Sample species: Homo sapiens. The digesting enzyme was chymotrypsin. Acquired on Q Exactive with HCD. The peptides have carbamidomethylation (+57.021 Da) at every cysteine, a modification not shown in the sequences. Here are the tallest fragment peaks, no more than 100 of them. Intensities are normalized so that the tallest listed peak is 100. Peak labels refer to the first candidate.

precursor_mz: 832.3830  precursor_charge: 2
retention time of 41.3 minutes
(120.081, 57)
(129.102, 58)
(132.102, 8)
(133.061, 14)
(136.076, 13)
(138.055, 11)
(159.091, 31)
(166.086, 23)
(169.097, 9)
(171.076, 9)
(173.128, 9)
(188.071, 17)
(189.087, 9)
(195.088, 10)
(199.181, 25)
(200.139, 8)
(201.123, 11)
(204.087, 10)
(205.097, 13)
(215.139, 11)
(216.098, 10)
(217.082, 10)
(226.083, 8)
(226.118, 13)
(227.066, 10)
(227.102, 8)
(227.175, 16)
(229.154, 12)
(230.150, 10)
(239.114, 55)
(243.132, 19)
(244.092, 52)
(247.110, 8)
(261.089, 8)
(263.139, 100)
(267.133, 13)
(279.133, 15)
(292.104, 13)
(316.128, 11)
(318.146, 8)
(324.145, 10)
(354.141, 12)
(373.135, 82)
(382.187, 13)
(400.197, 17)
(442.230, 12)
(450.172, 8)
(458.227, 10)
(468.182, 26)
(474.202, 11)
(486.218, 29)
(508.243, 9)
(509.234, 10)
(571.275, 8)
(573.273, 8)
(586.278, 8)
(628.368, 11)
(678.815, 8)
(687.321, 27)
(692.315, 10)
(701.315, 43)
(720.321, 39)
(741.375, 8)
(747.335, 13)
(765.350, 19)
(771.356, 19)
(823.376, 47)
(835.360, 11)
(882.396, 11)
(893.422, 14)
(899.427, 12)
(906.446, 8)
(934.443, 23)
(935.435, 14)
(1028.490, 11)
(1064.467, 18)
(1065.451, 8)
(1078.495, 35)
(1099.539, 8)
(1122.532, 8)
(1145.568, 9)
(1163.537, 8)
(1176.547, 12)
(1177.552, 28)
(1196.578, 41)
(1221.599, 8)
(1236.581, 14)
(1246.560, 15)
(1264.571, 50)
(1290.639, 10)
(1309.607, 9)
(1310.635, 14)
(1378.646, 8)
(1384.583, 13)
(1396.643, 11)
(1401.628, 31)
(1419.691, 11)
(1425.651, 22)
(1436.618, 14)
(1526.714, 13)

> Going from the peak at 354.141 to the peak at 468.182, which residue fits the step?
The gap amounts to 114.041; the matching residue is asparagine (N) at residue mass 114.043.

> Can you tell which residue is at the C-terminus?
Phenylalanine (F)

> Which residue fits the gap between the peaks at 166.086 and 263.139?
With a residue mass of 97.053, proline (P) matches the gap of 97.053.

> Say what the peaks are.
120.081 → immonium F
159.091 → immonium W
166.086 → y1
173.128 → internal SI-CO
189.087 → internal TD-CO
201.123 → internal SI
217.082 → internal TD
239.114 → b2
263.139 → y2
324.145 → internal WH
354.141 → b3
382.187 → y3-H2O
400.197 → y3
450.172 → b4-H2O
468.182 → b4
586.278 → y4
692.315 → b12-H2O(2+)
701.315 → b12(2+)
747.335 → b7-H2O
765.350 → b7
771.356 → y6
823.376 → precursor-H2O(2+)
882.396 → y7-NH3
893.422 → b8
899.427 → y7
1078.495 → b10
1099.539 → y9
1196.578 → y10
1236.581 → a11
1246.560 → b11-H2O
1264.571 → b11
1310.635 → y11
1384.583 → b12-NH3
1401.628 → b12
1425.651 → y12
1526.714 → y13

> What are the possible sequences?
HTDNPSIQGQWHPF
How sure: 99%

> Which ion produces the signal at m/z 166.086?
m/z 166.086 is identified as y1, representing the last residue (F), charge 1+.